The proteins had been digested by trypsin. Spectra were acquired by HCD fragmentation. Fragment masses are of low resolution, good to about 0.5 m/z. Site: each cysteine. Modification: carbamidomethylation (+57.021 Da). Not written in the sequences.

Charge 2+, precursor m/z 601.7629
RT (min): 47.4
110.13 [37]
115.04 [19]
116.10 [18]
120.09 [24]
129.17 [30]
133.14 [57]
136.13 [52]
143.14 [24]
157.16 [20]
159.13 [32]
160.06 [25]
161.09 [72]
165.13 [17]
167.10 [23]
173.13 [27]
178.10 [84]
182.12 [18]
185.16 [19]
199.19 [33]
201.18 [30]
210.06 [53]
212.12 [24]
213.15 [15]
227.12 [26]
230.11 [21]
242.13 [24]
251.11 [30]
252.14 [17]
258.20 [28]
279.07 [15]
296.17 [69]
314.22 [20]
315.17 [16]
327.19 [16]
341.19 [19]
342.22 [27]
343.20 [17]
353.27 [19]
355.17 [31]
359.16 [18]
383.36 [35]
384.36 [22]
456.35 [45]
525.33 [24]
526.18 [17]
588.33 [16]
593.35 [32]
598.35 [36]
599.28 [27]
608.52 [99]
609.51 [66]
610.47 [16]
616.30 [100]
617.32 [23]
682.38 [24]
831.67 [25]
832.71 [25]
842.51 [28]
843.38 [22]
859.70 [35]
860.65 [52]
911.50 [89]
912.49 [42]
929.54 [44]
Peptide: CPPCTPESLAA, very high
Matched intensity: 21%
Specificity: one end was not made by the enzyme
Marked peaks: a(1) at 133.14, y(2)-18 at 143.14, y(2) at 161.09, a(2) at 230.11, b(2) at 258.20, a(3) at 327.19, b(3) at 355.17, b(5) at 616.30, b(5) M+1 at 617.32, b(7) at 842.51, b(8) at 929.54